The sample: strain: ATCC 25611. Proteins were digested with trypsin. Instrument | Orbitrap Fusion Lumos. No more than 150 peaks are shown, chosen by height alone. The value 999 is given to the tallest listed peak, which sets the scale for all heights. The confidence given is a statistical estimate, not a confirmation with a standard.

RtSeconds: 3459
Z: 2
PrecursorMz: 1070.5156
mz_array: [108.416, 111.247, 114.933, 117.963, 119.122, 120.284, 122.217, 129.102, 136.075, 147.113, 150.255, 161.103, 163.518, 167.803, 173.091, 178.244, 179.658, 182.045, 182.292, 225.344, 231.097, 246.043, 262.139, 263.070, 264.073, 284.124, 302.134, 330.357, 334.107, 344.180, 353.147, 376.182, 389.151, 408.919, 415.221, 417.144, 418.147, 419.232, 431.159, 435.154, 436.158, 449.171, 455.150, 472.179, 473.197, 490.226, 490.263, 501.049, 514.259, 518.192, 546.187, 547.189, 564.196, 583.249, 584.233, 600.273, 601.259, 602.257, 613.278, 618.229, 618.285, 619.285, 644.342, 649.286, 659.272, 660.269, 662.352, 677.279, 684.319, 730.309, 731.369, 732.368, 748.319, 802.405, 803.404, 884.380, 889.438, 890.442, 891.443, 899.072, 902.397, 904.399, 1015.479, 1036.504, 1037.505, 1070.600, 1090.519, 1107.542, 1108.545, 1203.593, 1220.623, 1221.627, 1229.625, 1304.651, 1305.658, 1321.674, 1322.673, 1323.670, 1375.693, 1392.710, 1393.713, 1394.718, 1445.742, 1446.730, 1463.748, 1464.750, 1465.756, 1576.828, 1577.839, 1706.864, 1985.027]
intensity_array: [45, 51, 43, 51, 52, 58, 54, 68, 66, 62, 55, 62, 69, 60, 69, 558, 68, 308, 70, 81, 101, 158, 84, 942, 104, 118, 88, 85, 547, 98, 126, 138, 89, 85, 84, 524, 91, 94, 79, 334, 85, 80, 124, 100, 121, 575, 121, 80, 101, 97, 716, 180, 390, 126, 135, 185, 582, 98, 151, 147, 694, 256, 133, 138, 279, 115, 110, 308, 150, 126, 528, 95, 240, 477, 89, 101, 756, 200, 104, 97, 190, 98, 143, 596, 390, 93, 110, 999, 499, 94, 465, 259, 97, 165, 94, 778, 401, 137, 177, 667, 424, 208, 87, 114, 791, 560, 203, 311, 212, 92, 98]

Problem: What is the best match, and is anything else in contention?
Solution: DM(+15.99)ATEIAATLAFSAIQNNDK
Posterior probability: 99%
Close rivals: none

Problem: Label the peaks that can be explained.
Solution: 129.102 y1-H2O, 147.113 y1, 173.091 int. AT, 231.097 int. TE, 262.139 y2, 263.070 b2, 264.073 b2 13C, 284.124 int. ATE-H2O, 302.134 int. ATE, 334.107 b3, 344.180 int. TEI, 376.182 y3, 415.221 int. ATEI, 417.144 b4-H2O, 418.147 b4-H2O 13C, 419.232 int. LAFS, 435.154 b4, 436.158 b4 13C, 449.171 int. M(+15.99)ATE, 472.179 int. QNND, 473.197 y4-NH3, 490.226 y4, 546.187 b5-H2O, 547.189 b5-H2O 13C, 564.196 b5, 600.273 y5-H2O, 601.259 y5-NH3, 602.257 y5-NH3 13C, 618.285 y5, 619.285 y5 13C, 649.286 a6, 659.272 b6-H2O, 677.279 b6, 684.319 b7-CH4SO, 730.309 b7-H2O, 731.369 y6, 732.368 y6 13C, 748.319 b7, 802.405 y7, 803.404 y7 13C, 889.438 y8, 890.442 y8 13C, 891.443 y8 13C2, 902.397 b9-H2O, 1015.479 b10-H2O, 1036.504 y9, 1037.505 y9 13C, 1090.519 y10-NH3, 1107.542 y10, 1108.545 y10 13C, 1203.593 y11-NH3, 1220.623 y11, 1221.627 y11 13C, 1304.651 y12-NH3, 1305.658 y12-NH3 13C, 1321.674 y12, 1322.673 y12 13C, 1323.670 y12 13C2, 1375.693 y13-NH3, 1392.710 y13, 1393.713 y13 13C, 1394.718 y13 13C2, 1445.742 y14-H2O, 1446.730 y14-NH3, 1463.748 y14, 1464.750 y14 13C, 1465.756 y14 13C2, 1576.828 y15, 1577.839 y15 13C

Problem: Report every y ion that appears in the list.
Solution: y1, y2, y3, y4, y5, y6, y7, y8, y9, y10, y11, y12, y13, y14 and y15.

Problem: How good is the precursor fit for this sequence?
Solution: By calculation the m/z is 1070.5150, which means an error of +0.6 ppm.

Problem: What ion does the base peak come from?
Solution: m/z 1107.542 is due to y10, that is, the last 10 residues (AFSAIQNNDK), charge 1+.